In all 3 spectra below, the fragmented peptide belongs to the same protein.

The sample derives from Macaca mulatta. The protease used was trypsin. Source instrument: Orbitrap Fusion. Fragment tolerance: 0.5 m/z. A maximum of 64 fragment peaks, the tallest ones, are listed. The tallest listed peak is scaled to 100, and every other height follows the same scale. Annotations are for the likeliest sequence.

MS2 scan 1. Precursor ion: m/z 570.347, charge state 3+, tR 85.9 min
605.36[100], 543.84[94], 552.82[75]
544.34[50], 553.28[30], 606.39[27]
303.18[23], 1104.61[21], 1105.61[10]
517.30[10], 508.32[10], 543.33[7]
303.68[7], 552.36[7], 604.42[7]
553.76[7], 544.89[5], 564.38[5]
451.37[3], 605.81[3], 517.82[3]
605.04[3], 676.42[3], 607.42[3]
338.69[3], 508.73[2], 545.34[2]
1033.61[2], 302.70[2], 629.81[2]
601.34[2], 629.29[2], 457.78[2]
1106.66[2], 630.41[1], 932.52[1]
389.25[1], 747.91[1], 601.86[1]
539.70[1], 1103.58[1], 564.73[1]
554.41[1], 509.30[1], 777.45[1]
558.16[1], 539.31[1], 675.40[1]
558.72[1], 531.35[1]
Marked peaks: y1+ at 451.37; y2+ at 508.32; y3+ at 605.36; y3++ at 303.18; y4+ at 676.42; y4++ at 338.69; y5+ at 777.45; b5+ at 932.52; b6+ at 1033.61; b7+ at 1104.61; b7++ at 552.82; b7-H2O++ at 543.84; precursor-H2O+++ at 564.38; b7+ M+1 at 1105.61
Sequences that fit:
1) (tmtpro)-IQLSWTAPGK(tmtpro) [very high]

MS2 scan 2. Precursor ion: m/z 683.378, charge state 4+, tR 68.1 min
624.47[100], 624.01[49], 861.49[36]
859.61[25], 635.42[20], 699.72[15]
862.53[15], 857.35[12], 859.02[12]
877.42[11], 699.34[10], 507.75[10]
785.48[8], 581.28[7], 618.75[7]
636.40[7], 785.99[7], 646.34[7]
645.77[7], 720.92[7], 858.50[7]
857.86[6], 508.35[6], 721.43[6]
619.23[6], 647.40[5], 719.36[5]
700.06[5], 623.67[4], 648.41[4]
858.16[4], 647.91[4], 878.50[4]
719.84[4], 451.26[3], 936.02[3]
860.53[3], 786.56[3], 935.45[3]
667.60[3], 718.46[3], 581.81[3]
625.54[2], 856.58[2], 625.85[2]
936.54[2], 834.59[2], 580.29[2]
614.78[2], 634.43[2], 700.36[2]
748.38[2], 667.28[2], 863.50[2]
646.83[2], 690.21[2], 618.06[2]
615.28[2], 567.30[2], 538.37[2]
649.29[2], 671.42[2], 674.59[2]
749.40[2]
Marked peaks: y1+ at 451.26; y3+ at 635.42; y5+ at 861.49; y9++ at 859.02; b5+ at 748.38; b6+ at 877.42; b7++ at 507.75; b11+++ at 624.47; b13+++ at 699.72; y3+ M+1 at 636.40; y5+ M+1 at 862.53; b6+ M+1 at 878.50
Sequences that fit:
1) (tmtpro)-EAGSVEHFEFK(tmtpro)PEPSK(tmtpro) [very high]

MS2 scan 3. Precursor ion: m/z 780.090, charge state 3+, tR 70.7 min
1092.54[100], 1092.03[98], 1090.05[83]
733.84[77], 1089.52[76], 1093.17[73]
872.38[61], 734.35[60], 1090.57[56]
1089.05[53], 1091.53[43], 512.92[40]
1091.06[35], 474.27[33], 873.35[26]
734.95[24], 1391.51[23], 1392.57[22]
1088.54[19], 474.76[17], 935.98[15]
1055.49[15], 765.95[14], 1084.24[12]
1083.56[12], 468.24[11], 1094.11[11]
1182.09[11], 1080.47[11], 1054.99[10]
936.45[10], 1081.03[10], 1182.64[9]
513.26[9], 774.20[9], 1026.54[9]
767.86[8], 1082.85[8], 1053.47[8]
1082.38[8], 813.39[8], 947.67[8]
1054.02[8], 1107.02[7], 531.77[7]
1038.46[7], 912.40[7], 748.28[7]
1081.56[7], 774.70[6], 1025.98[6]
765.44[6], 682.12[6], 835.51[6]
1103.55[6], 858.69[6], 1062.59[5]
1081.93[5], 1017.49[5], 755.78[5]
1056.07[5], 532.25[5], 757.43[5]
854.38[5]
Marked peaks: y5+ at 947.67; y5++ at 474.27; y6+ at 1062.59; y9++ at 733.84; y13++ at 935.98; b1+ at 468.24; b4+ at 757.43; b5+ at 872.38; b9+ at 1391.51; b10++ at 912.40; b12++ at 1025.98; b13++ at 1082.85; b5-H2O+ at 854.38; precursor-H2O+++ at 774.20; b5+ M+1 at 873.35; b9+ M+1 at 1392.57
Sequences that fit:
1) (tmtpro)-YTTSDFQEDK(tmtpro)LNIR [very high]

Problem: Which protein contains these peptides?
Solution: VWFA domain-containing protein (LOC715292, F6Q2F7).

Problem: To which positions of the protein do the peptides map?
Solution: YTTSDFQEDKLNIR (582-595), IQLSWTAPGK (816-825), EAGSVEHFEFKPEPSK (865-880).

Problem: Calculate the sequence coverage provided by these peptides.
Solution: They account for 40 of the protein's 944 residues (4%).